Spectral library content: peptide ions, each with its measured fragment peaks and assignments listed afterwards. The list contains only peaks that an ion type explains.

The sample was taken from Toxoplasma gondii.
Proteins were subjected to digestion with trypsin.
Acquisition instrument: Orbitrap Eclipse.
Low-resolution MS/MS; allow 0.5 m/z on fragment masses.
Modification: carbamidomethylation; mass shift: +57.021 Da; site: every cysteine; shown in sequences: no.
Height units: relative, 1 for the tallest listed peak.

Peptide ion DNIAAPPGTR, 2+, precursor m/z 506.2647
(86.1,0.19) = imm. L/I
(175.1,0.06) = y1+
(202.1,0.09) = a2+
(212.1,0.08) = b2-H2O+
(230.0,0.83) = b2+
(264.2,0.09) = y5++
(315.2,0.08) = a3+ or y3-H2O+
(326.2,0.09) = b3-NH3+
(343.2,0.32) = b3+
(397.3,0.06) = b4-NH3+
(413.1,0.18) = y4-NH3+
(430.3,0.07) = y4+
(467.2,0.06) = b5-H2O+
(485.4,0.06) = b5+
(509.3,0.07) = y5-H2O+
(510.3,0.09) = y5-NH3+
(527.4,1.00) = y5+
(528.4,0.27) = y5+ isotope
(598.4,0.62) = y6+
(599.4,0.16) = y6+ isotope
(669.4,0.87) = y7+
(670.4,0.33) = y7+ isotope
(782.5,0.13) = y8+
(783.5,0.05) = y8+ isotope
Certainty: 99%

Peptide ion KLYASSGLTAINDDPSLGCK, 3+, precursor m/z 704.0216
(307.2,0.11) = y2+
(331.4,0.16) = y6++
(364.1,0.21) = y3+
(476.3,0.19) = b4+
(477.4,0.27) = y4+
(661.4,1.00) = y6+
(662.4,0.47) = y6+ isotope
(707.4,0.22) = b7+
(776.5,0.36) = y7+
(777.6,0.12) = y7+ isotope
(820.7,0.25) = b8+
(891.6,0.47) = y8+
(892.4,0.13) = y8+ isotope
(903.7,0.35) = b9-H2O+
(921.7,0.26) = b9+
(988.5,0.17) = y9-NH3+
(992.7,0.67) = b10+
(993.7,0.30) = b10+ isotope
(1005.6,0.72) = y9+
(1006.7,0.30) = y9+ isotope
(1118.6,0.23) = y10+
(1119.8,0.13) = y10+ isotope
Certainty: 99%